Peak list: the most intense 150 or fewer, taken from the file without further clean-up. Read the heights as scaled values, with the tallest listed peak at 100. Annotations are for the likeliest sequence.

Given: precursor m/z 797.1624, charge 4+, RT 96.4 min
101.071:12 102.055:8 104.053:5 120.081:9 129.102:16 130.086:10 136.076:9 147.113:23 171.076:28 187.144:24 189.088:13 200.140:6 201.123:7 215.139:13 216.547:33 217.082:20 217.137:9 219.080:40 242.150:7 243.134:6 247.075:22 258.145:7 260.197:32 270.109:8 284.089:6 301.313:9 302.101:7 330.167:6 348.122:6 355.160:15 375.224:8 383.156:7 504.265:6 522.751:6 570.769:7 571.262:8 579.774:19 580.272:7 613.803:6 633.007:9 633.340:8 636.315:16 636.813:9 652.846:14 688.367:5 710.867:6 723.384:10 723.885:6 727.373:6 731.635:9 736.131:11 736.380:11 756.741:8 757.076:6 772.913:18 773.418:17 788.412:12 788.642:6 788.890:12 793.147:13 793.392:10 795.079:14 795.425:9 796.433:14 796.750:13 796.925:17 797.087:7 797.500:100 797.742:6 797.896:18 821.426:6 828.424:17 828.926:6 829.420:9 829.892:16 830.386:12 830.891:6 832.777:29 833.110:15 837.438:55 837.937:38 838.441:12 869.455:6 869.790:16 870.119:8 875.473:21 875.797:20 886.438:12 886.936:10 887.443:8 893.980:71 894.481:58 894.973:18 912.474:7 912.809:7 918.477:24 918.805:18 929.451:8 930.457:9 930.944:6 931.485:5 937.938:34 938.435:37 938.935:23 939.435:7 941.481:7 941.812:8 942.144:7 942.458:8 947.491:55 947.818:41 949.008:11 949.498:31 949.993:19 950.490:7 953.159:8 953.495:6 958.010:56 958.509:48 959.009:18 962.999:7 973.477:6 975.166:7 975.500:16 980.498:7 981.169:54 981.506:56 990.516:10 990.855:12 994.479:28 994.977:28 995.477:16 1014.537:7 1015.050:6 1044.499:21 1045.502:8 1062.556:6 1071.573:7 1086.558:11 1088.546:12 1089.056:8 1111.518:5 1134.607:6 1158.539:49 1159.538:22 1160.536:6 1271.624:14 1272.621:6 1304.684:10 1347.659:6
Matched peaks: 147.113 (y1); 260.197 (y2); 375.224 (y3); 504.265 (y4); 788.412 (y7); 723.384 (y13++); 772.913 (y14++); 837.438 (y15++); 893.980 (y16++); 958.010 (y17++); 1071.573 (y19++); 990.516 (y26+++); 217.082 (b2); 330.167 (b3); 828.424 (b7); 1044.499 (b9); 522.751 (b9++); 1158.539 (b10); 579.774 (b10++); 1271.624 (b11); 636.315 (b11++); 129.102 (y1-H2O); 130.086 (y1-NH3); 949.008 (y17-H2O++); 949.498 (y17-NH3++); 570.769 (b10-H2O++); 571.262 (b10-NH3++); 975.500 (b17-H2O++); 189.088 (a2); 101.071 (immonium Q); 102.055 (immonium E); 580.272 (b10++ iso1); 636.813 (b11++ iso1); 723.885 (y13++ iso1); 773.418 (y14++ iso1); 829.420 (b7 iso1); 837.937 (y15++ iso1); 838.441 (y15++ iso2); 894.481 (y16++ iso1); 949.993 (y17-NH3++ iso1); 950.490 (y17-NH3++ iso2); 958.509 (y17++ iso1); 959.009 (y17++ iso2); 990.855 (y26+++ iso1); 1045.502 (b9 iso1); 1159.538 (b10 iso1); 1160.536 (b10 iso2); 1272.621 (b11 iso1)
Candidate peptides:
- TDIVRENTDNIQLEVARLSTEGNLEDLK | 0.99
Elemental formula: C133H225N39O51
Precursor error: -0.2 ppm
Intensity explained: 39%
Source protein: Adhesion G protein-coupled receptor L3 (Adgrl3, Q80TS3)
Protein's organism: Mus musculus
Precursor neutral mass: 3184.620 Da
Order taken from the database: T1-D2, V4-N7, T8-D9, A16-E21, G22-L24

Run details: The biological source of the sample is Mus musculus. Sample details: strain: C57BL/10J; extract: SDS lysate, MED FASP LysC and trypsin digest. Digestion of the proteins employed trypsin. The spectra come from Q Exactive HF, and fragmentation was by HCD.